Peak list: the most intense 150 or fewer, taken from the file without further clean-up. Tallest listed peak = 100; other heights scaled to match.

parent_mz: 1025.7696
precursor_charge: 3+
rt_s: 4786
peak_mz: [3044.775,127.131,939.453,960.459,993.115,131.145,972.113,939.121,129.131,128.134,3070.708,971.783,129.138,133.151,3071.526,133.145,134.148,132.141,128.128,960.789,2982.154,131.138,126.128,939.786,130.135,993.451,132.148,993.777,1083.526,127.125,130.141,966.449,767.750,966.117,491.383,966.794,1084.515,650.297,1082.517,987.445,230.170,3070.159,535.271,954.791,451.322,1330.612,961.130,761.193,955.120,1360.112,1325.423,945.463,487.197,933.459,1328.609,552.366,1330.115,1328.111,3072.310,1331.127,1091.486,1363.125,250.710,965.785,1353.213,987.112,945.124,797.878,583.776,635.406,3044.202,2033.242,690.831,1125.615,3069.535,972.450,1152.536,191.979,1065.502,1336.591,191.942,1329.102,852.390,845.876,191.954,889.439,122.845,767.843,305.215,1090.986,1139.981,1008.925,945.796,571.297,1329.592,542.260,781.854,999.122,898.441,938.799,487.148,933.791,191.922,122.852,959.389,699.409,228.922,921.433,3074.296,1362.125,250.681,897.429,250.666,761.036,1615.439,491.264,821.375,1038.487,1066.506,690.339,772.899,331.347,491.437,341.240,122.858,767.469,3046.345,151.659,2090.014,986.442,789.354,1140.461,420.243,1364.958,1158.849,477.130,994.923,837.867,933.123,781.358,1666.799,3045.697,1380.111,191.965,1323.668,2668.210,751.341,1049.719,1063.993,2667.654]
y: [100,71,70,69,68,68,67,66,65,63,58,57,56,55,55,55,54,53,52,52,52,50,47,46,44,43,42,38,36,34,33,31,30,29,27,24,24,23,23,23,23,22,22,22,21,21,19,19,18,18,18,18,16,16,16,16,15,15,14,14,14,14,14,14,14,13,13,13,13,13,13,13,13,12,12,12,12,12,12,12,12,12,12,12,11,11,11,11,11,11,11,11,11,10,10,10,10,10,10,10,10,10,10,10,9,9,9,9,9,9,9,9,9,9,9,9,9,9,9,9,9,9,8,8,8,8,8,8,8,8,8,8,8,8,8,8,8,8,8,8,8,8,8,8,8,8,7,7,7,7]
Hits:
1. (tmtpro)-DDDTTSVNS(ph)DRS(ph)EEVFDM(ox)TK(tmtpro) - 0.80
2. (tmtpro)-DDDTTS(ph)VNSDRS(ph)EEVFDM(ox)TK(tmtpro) - 0.05
These differ only in where the modification sits.
Protein match: Myelin transcription factor 1-like protein (Myt1l, P97500)
Location: 410-429
Organism: Mus musculus
Neutral mass: 3074.287 Da
Peak identities for the leading candidate:
127.131,tag reporter
993.115,p-H3PO4 3+
131.145,tag reporter
129.131,tag reporter
128.134,tag reporter
129.138,tag reporter
133.151,tag reporter
133.145,tag reporter
134.148,tag reporter
132.141,tag reporter
128.128,tag reporter
131.138,tag reporter
126.128,tag reporter
130.135,tag reporter
993.451,p-H3PO4 3+ iso1
132.148,tag reporter
993.777,p-H3PO4 3+ iso2
127.125,tag reporter
130.141,tag reporter
650.297,b3
535.271,b2
451.322,y1
552.366,y2
635.406,y3-CH4SO
1125.615,y7-CH4SO
1152.536,b8
1336.591,b10-H3PO4
852.390,b5
305.215,cleaved tag
1139.981,b17-H3PO4 2+
1008.925,b15-H3PO4 2+
959.389,b14-H3PO4 2+
699.409,y3
821.375,y10 2+
1038.487,b7
420.243,b1
751.341,b4

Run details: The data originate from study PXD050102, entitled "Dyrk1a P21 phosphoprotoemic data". Sample from Mus musculus. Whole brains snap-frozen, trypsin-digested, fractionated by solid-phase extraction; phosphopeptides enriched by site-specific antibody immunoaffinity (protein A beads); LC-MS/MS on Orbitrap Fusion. The sample: material: whole brain; time: postnatal day 21; extract: phosphopeptide immunoaffinity enrichment. Protein cleavage by trypsin. Fragmentation: HCD; instrument: Orbitrap Fusion.